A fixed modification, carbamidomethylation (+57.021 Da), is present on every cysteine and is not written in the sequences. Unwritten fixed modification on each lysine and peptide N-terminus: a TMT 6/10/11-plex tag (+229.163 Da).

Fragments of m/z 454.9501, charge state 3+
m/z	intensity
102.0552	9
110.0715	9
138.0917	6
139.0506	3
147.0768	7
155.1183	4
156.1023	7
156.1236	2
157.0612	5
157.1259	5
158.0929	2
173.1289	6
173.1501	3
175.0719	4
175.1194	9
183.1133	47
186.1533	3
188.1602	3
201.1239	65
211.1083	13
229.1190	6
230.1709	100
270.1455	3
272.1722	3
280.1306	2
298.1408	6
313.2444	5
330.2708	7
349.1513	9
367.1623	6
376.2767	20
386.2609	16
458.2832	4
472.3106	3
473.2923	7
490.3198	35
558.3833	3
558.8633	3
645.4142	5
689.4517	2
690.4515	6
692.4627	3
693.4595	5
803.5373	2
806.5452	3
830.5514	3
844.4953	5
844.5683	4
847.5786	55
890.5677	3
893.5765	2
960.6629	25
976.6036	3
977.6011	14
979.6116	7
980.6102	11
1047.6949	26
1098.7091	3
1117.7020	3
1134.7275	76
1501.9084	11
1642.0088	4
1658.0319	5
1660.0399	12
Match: RSLSSINK [0.30]; alternatively VGSLQTTAK [0.20]
Annotated peaks (top candidate):
y_1: 376.28
y_2: 490.32
y_6: 890.57
y_7: 977.60
y_2-H2O: 472.31
y_2-NH3: 473.29
a_3: 558.38
whole tag: 230.17

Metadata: The sample was obtained from Homo sapiens. Human iPSC-derived alveolar epithelial type 2 cells (iAEC2s) engineered with a doxycycline-inducible oncogenic KRAS G12D cassette were used to model the earliest events of lung adenocarcinoma initiation. Dox-exposed and vehicle-exposed cells were compared by TMT-labelled deep proteomics and phosphoproteomics; all eight samples were pooled in one TMT set, so every run holds both conditions. Digested with trypsin. Instrument: Q Exactive HF-X. Note that fragments of known charge are reported as if singly charged.